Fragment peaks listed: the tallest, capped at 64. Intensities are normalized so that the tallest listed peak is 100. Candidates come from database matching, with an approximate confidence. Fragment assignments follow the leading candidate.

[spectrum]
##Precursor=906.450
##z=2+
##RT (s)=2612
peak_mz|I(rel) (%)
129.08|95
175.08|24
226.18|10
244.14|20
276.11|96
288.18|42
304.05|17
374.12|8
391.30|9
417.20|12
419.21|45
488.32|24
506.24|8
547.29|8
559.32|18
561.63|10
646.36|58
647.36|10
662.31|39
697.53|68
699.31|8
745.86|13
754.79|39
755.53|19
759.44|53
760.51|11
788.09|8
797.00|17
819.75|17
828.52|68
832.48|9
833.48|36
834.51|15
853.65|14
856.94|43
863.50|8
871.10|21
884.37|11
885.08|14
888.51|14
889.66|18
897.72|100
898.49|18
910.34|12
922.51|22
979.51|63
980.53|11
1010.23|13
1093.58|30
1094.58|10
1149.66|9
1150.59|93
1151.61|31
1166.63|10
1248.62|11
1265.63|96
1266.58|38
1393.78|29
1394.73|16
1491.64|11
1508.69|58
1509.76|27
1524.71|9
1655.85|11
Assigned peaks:
| m/z | ion |
|---|---|
| 175.08 | y_1 |
| 646.36 | y_5 |
| 832.48 | y_7 |
| 979.51 | y_8 |
| 1248.62 | y_10 |
| 417.20 | b_4 |
| 833.48 | b_7 |
| 1166.63 | b_10 |
| 1149.66 | b_10-NH3 |
| 897.72 | parent-H2O^2 |
| 647.36 | y_5+i |
| 834.51 | b_7+i |
Suggested sequence: STLDFIRFEGEVENR (confidence 98%)
Modifications: none | Chemical formula: C79H122N22O27 | Theoretical neutral mass: 1810.8850 Da | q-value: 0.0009 | Protein match: A-kinase anchoring protein 17A (Akap17a, A0AAA9WW07) | Position in protein: 74-88 | Species: Mus musculus | Precursor neutral mass: 1810.885 Da | Residues the ladder does not order: S1-D4, I6-R7, E9-G10, E11-N14

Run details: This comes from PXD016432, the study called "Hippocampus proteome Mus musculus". Biological source: Mus musculus. The proteins underwent trypsin digestion. Measured on Orbitrap Fusion ETD (HCD). MS2 resolution: low (0.5 m/z tolerance).